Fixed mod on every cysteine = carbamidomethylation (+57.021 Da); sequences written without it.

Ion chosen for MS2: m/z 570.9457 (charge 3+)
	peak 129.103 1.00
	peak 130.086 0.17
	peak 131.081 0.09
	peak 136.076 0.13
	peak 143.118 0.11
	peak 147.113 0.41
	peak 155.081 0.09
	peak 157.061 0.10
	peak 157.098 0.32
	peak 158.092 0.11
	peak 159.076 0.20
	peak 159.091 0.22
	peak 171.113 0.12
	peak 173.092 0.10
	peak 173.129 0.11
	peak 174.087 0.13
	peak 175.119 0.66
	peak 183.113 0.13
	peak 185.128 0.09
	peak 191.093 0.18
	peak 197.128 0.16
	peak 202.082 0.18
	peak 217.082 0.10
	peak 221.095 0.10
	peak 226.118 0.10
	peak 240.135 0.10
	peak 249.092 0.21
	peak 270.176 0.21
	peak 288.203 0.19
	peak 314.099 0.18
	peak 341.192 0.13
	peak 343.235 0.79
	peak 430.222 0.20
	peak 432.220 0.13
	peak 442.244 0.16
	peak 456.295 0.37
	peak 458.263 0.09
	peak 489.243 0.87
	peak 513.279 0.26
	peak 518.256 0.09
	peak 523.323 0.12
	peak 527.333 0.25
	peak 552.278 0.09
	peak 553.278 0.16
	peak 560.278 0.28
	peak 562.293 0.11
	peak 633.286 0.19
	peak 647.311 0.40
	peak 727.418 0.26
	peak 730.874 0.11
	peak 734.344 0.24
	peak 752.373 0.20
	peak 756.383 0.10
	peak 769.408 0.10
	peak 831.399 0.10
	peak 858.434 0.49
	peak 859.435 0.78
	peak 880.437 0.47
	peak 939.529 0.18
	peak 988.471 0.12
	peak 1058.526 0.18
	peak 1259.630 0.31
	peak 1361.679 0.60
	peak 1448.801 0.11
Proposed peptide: GVIVHMDQPSSAGGGGGGK, probability 99%
Mods: none
Monoisotopic mass: 1709.8155 Da
Backbone bonds with an ion: 11 of 18
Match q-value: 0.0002
Protein match: Ribonuclease E (rne, A0ABY3Z6B9)
Protein positions: 1008-1026
Species: Streptomyces rimosus
Observed mass: 1709.815 Da
Matched peaks: 129.103 a2, 130.086 y1-NH3, 131.081 y3++, 147.113 y1, 157.098 b2, 270.176 b3, 432.220 y6, 489.243 y7, 560.278 y8, 647.311 y9, 734.344 y10, 752.373 b7, 831.399 y11, 880.437 b8

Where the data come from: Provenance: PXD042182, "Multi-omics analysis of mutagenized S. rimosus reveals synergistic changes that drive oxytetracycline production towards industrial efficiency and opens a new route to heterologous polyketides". Organism: Streptomyces rimosus subsp. rimosus. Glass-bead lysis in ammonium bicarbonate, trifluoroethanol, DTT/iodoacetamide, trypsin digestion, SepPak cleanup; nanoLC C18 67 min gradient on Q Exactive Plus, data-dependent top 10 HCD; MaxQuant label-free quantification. Digest: trypsin. The peak lists were processed by MaxQuant, which moves fragments of known charge to their 1+ m/z.